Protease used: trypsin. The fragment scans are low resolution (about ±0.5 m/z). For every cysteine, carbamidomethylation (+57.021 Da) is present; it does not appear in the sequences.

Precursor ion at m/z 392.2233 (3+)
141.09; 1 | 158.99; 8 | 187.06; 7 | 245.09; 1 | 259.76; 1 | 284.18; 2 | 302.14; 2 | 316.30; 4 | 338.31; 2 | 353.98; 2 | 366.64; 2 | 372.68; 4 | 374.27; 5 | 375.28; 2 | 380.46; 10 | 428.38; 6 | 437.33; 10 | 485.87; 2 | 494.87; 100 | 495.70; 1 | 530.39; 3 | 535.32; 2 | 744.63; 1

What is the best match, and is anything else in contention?
DADEILHLIK(+8.01)
Estimated confidence: near certain, 99%

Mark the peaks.
158.99 -> a2 | 187.06 -> b2 | 316.30 -> y5^2 | 372.68 -> y6^2 | 428.38 -> y7-18^2 | 437.33 -> y7^2 | 494.87 -> y8^2 | 530.39 -> y9^2 | 744.63 -> y6

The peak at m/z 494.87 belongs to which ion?
The peak at m/z 494.87 belongs to y8^2, i.e. the last 8 residues (DEILHLIK), charge 2+.